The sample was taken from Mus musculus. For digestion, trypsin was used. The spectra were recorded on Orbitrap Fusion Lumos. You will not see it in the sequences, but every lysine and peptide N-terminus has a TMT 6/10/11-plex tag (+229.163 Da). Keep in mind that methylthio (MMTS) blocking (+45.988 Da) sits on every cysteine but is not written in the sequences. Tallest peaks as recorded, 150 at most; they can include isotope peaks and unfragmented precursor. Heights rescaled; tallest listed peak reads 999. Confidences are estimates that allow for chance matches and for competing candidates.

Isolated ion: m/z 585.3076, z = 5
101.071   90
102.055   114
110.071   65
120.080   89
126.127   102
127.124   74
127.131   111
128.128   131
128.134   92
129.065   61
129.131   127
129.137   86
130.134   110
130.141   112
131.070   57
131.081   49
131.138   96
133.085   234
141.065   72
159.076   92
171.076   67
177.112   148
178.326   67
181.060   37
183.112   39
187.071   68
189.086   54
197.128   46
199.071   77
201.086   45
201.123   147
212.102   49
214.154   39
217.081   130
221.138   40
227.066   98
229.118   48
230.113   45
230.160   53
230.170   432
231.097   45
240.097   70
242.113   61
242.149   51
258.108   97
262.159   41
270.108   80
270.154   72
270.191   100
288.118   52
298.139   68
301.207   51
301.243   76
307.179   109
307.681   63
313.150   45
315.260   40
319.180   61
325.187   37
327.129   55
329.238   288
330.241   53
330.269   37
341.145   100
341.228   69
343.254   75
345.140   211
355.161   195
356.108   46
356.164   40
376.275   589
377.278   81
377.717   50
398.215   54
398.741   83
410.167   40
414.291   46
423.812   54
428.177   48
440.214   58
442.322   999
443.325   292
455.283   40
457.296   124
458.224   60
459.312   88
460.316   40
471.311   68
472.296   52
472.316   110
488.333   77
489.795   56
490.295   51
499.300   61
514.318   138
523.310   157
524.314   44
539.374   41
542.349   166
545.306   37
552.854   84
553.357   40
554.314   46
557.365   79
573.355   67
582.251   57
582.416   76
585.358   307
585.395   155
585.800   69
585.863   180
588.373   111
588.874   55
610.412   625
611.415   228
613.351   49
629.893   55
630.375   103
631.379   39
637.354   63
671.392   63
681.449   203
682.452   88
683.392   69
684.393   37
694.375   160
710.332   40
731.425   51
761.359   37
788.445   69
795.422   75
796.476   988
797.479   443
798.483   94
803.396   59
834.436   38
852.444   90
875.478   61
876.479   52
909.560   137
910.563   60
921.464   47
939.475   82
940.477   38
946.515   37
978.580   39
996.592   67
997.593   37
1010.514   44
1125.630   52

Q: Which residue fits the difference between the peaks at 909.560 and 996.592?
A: The residue mass of serine (S) is 87.032, which matches the gap of 87.032.

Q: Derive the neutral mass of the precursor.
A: 2921.502 Da, from (m/z − 1.00728) × 5.

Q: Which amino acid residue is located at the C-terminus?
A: It is lysine (K).

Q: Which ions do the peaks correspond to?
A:
y1: 376.28
y2: 523.31
y2 2+: 262.16
y3: 637.35
y3 2+: 319.18
y4: 694.38
y5: 795.42
y5 2+: 398.22
y6: 852.44
y7: 939.48
y8: 1010.51
b1: 329.24
b2: 442.32
b3: 539.37
b4: 610.41
b5: 681.45
b6: 796.48
b7: 909.56
b8: 996.59
b9: 1125.63
y2-CH4SO: 459.31
y2-CH4SO 2+: 230.16
y3-CH4SO: 573.36
y4-CH4SO: 630.38
y5-CH4SO: 731.43
y6-CH4SO: 788.45
y6-H2O: 834.44
y7-CH4SO: 875.48
y7-H2O: 921.46
y8-CH4SO: 946.52
b8-H2O: 978.58
a1: 301.24
a4: 582.42
internal AG: 129.07
internal GT-CO: 131.08
internal GT-H2O: 141.07
internal GT: 159.08
internal ST-H2O: 171.08
internal LS-H2O: 183.11
internal AD: 187.07
internal ST: 189.09
internal SE-H2O: 199.07
internal EA: 201.09
internal LS: 201.12
internal TAG-H2O: 212.10
internal QI-CO: 214.15
internal SE: 217.08
internal DL: 229.12
internal TAG: 230.11
internal TE: 231.10
internal EQ-H2O: 240.10
internal QI: 242.15
internal EQ: 258.11
internal GTE-H2O: 270.11
internal GTE: 288.12
internal SEQ-H2O: 327.13
internal SEQ: 345.14
internal PAAD: 355.16
internal LSEQ: 458.22
imm. Q: 101.07
imm. E: 102.06
intact tag: 230.17
reporter ion: 126.13
reporter ion: 127.12
reporter ion: 127.13
reporter ion: 128.13
reporter ion: 128.13
reporter ion: 129.13
reporter ion: 129.14
reporter ion: 130.13
reporter ion: 130.14
reporter ion: 131.14
b1 M+1: 330.24
internal PAAD M+1: 356.16
y1 M+1: 377.28
b2 M+1: 443.33
y2-CH4SO M+1: 460.32
y2 M+1: 524.31
b4 M+1: 611.42
y4-CH4SO M+1: 631.38
b5 M+1: 682.45
b6 M+1: 797.48
b6 M+2: 798.48
y7-CH4SO M+1: 876.48
b7 M+1: 910.56
y7 M+1: 940.48
b8 M+1: 997.59

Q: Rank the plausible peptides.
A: VIPAADLSEQISTAGTEASGTGNM[+15.9949]K
Posterior probability: 99%
Not ruled out: none in contention

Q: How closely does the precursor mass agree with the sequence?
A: That is an error of -1.4 ppm, since the calculated m/z is 585.3084.

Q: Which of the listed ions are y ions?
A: y1, y2, y3, y4, y5, y6, y7 and y8.

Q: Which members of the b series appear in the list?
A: b1, b2, b3, b4, b5, b6, b7, b8 and b9.